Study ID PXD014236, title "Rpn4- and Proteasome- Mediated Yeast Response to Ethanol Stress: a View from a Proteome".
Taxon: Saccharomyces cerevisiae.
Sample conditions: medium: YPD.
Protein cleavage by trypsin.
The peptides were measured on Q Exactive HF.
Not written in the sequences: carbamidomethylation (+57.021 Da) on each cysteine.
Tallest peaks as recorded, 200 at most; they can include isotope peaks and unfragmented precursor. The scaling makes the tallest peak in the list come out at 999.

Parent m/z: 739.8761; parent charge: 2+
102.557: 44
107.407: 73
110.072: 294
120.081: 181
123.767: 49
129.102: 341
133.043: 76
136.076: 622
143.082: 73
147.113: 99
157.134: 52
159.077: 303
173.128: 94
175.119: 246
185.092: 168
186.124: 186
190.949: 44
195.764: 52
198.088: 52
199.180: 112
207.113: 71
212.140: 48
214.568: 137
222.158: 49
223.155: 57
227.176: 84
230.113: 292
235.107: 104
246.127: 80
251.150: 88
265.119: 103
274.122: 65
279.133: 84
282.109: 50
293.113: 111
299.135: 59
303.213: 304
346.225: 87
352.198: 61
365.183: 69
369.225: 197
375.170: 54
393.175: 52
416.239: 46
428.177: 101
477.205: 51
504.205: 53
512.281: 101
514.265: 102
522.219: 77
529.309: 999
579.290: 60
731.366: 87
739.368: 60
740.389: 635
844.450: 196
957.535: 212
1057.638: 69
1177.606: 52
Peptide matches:
  SAAYEILSDPEKR (99%)
Modifications: none; Calculated monoisotopic mass: 1477.7413 Da; Precursor error: -2.5 ppm; Protein match: Mitochondrial protein import protein MAS5 (YDJ1, P25491); Position in protein: 51-63; Neutral mass: 1477.738 Da; Peptide ends: one end was not made by the enzyme
Marked peaks: immonium Y = 136.076, int(AA) = 143.082, b2 = 159.077, y1 = 175.119, int(IL-CO) = 199.180, int(AY-CO) = 207.113, int(IL) = 227.176, b3 = 230.113, int(AY) = 235.107, int(YE-CO) = 265.119, int(YE) = 293.113, y2 = 303.213, a4 = 365.183, b4-H2O = 375.170, b4 = 393.175, b5-H2O = 504.205, y4-NH3 = 512.281, b5 = 522.219, y4 = 529.309, y6 = 731.366, y7 = 844.450, y8 = 957.535